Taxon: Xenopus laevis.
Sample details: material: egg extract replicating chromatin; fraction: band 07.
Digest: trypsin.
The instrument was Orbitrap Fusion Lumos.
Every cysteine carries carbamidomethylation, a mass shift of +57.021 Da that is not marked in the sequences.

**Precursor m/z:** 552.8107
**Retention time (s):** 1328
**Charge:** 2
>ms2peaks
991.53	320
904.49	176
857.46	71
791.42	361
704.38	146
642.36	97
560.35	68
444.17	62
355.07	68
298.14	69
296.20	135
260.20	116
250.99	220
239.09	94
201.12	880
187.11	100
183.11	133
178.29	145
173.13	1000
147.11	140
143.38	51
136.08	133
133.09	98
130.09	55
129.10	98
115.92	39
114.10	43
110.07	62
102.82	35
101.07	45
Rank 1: ISLSTEDVLK
Estimated probability: 0.99
Mods: none | Chemical formula: C48H85N11O18 | Intensity explained: 70% | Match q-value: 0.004 | From protein: Fanconi anemia group B protein (LOC108707919, A0A1L8HCW5) | Organism: Xenopus laevis | Order taken from the database: T5-V8
Peak assignments: y1 at 147.11; y2 at 260.20; y6 at 704.38; y7 at 791.42; y8 at 904.49; y9 at 991.53; b2 at 201.12; y1-H2O at 129.10; y1-NH3 at 130.09; b2-H2O at 183.11; b3-H2O at 296.20; a2 at 173.13